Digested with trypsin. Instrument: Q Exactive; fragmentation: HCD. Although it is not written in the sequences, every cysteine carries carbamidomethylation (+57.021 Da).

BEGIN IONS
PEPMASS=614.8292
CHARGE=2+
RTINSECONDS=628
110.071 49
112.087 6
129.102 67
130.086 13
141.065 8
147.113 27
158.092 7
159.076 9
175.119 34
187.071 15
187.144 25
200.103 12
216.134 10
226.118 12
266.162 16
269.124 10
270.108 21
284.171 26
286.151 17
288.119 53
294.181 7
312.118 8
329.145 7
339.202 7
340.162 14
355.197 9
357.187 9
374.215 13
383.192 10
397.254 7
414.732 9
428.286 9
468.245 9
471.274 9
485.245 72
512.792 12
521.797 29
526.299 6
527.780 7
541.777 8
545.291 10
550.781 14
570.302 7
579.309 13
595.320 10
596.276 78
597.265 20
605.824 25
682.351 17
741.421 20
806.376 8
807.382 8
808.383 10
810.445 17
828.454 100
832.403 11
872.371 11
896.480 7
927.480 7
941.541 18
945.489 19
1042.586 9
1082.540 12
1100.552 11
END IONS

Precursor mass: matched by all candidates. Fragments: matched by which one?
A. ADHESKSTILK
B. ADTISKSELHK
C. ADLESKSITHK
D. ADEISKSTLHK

Choice B (ADTISKSELHK).

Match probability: 0.99
Labelled peaks: 828.454 (y7), 129.102 (y1-H2O), 288.119 (b3), 110.071 (H immonium), 521.797 (y9 2+), 147.113 (y1), 284.171 (y2), 605.824 (p-H2O 2+), 270.108 (b3-H2O), 741.421 (y6), 945.489 (b9), 941.541 (y8), 810.445 (y7-H2O), 266.162 (y2-H2O), 187.071 (b2), 579.309 (y10 2+), 130.086 (y1-NH3), 1082.540 (b10), 512.792 (y9-H2O 2+), 832.403 (b8), 216.134 (int SK), 383.192 (b4-H2O), 595.320 (y5-H2O), 471.274 (y8 2+), 1042.586 (y9), 414.732 (y7 2+), 159.076 (a2), 541.777 (b10 2+), 397.254 (y3), 570.302 (y10-H2O 2+), 927.480 (b9-H2O), 526.299 (y4)